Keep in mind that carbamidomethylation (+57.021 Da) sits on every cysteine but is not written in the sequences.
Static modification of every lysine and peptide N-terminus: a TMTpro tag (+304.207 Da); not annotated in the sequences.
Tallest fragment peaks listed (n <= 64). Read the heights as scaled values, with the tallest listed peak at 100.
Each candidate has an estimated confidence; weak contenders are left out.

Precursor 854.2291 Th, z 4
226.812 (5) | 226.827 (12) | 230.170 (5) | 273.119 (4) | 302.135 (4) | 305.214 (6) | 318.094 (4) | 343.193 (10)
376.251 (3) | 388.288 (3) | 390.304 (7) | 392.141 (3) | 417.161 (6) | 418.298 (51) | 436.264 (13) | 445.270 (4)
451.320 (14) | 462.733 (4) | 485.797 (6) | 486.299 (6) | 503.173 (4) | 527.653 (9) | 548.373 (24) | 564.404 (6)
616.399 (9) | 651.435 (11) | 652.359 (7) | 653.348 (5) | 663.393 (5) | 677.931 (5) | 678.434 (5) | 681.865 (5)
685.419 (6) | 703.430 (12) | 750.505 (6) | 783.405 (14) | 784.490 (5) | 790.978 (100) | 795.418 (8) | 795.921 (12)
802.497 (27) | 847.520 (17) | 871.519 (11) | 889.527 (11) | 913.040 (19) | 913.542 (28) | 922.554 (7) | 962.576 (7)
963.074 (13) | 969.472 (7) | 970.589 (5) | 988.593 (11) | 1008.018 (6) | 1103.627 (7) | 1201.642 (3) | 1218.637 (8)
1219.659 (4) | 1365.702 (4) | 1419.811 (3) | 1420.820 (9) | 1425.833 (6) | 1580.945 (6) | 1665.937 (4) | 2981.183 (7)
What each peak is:
273.12 → int SGQ
302.14 → int SVD
305.21 → tag ion
318.09 → int DDS
390.30 → a1
417.16 → int SVDD
418.30 → b1
451.32 → y1
527.65 → y9+++
564.40 → y2
616.40 → b3
651.44 → y3
677.93 → y7++
678.43 → y7++ isotope
685.42 → b4-H2O
703.43 → b4
750.51 → y4
784.49 → b5-H2O
790.98 → y9++
802.50 → b5
847.52 → y10++
871.52 → b6-H2O
889.53 → b6
913.04 → y11++
913.54 → y11++ isotope
922.55 → y6
962.58 → y12++
963.07 → y12++ isotope
970.59 → b7-H2O
988.59 → b7
1103.63 → b8
1580.95 → y9
First choice: IPTSVSVDDSGQVMIPEKGDVSLK, almost certain, 99%
Formula: C131[13C]21H256N30[15N]6O48S | Monoisotopic mass: 3412.8945 Da | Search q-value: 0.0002 | Protein: Hemolysin-type calcium binding protein / bacteriocin (frpC, Q6ML14) | Protein positions: 151-174 | Taxon: Bdellovibrio bacteriovorus | Order not shown by the fragments: P2-T3, D9-Q12, P16-E17, G19-D20

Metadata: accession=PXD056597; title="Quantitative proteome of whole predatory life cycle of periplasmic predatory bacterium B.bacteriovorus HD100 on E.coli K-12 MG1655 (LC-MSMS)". The specimen is from Bdellovibrio bacteriovorus HD100. Sample conditions: strain: HD100 and K-12 MG1655; material: cell pellet; genotype: wild type; medium: Ca/HEPES buffer. The digestion used trypsin. Instrument used: Orbitrap Fusion Lumos.